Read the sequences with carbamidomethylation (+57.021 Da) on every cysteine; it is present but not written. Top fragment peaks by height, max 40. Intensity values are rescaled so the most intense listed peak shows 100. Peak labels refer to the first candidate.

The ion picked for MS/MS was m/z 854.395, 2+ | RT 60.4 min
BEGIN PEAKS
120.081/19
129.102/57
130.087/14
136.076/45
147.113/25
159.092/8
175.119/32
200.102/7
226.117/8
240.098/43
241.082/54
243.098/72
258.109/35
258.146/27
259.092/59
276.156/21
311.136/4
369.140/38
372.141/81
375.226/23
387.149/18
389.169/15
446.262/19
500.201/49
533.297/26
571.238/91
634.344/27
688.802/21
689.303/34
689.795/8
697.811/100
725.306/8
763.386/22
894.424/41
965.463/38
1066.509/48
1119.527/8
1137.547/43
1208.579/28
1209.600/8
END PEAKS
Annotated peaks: 129.102 y1-H2O; 130.087 y1-NH3; 147.113 y1; 200.102 internal QA; 240.098 internal EQ-H2O; 241.082 internal EE-H2O; 243.098 b2; 258.109 internal EQ; 258.146 y2-H2O; 259.092 internal EE; 276.156 y2; 369.140 internal EEQ-H2O; 372.141 b3; 375.226 y3; 387.149 internal EEQ; 389.169 internal ETSA; 446.262 y4; 500.201 b4; 533.297 y5; 571.238 b5; 634.344 y6; 725.306 b7-H2O; 763.386 y7; 894.424 y8; 965.463 y9; 1066.509 y10; 1137.547 y11; 1208.579 y12
Ranking:
1. (+42.01)-AEEQAATAMETSAVEK [fairly high, 90%]
Calculated mass: 1706.7669 Da
Share of listed intensity explained: 78%
Bond coverage: 14 of 15
Order not shown by the fragments: A1-E2

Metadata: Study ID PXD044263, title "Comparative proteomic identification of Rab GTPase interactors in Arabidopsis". Sample: Arabidopsis thaliana. Sample conditions: strain: Col-0; material: roots; treatment: naphthyl acetic acid; dose: 5 µM; time: 3 days after treatment (17 days growth); medium: 0.3x Murashige and Skoog, 1% sucrose, liquid; extract: anti-GFP co-immunoprecipitation of crosslinked microsomes. The peptides come from proteins digested with trypsin. Instrument | Q Exactive.